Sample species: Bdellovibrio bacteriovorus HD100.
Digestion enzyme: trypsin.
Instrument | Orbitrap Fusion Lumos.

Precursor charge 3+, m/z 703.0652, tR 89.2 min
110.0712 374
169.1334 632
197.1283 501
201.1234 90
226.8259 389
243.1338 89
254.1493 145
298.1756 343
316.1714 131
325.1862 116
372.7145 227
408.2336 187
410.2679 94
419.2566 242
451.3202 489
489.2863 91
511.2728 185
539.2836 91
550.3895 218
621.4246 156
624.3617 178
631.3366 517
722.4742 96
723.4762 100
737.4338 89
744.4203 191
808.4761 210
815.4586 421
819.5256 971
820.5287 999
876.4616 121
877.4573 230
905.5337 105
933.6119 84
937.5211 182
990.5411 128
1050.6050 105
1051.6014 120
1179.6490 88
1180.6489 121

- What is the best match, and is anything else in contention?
  - [+304.2071]-NPDLALELEALLHQAR - firm, 99%

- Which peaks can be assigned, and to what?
  511.2728 = y4; 624.3617 = y5; 737.4338 = y6; 808.4761 = y7; 937.5211 = y8; 1050.6050 = y9; 1179.6490 = y10; 419.2566 = b1; 631.3366 = b3; 744.4203 = b4; 815.4586 = b5; 110.0712 = Imm-H; 1051.6014 = y9 iso1; 1180.6489 = y10 iso1